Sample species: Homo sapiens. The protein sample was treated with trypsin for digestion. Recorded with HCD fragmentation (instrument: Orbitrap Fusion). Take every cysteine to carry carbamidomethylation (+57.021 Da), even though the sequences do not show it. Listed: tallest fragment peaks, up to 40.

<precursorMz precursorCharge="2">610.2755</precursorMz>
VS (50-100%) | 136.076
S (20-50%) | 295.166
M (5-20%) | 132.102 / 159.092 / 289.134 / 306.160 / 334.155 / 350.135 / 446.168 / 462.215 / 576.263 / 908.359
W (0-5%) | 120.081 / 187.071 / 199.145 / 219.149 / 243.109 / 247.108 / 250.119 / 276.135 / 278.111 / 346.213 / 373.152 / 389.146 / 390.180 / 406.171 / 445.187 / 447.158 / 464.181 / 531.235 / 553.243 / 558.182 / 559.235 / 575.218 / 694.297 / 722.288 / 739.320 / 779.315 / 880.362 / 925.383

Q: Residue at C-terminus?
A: The residue is leucine or isoleucine (L/I).

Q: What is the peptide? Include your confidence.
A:
  WFQNYGEYL | confident

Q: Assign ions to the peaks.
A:
  120.081 imm(F)
  132.102 y1
  136.076 imm(Y)
  159.092 imm(W)
  187.071 GE internal
  243.109 QN internal
  276.135 FQ internal
  295.166 y2
  306.160 a2
  334.155 b2
  350.135 YGE internal
  390.180 FQN internal
  406.171 QNY internal
  445.187 b3-NH3
  462.215 b3
  464.181 NYGE internal
  553.243 FQNY internal
  559.235 b4-NH3
  576.263 b4
  722.288 b5-NH3
  739.320 b5
  779.315 b6-NH3
  908.359 b7-NH3
  925.383 b7

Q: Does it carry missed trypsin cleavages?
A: No, none.

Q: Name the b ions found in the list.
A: b2, b3, b4, b5 and b7.

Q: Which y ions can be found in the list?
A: y1 and y2.

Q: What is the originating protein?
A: S-adenosylmethionine-dependent nucleotide dehydratase RSAD2 (RSAD2, Q8WXG1), residues 165 to 173.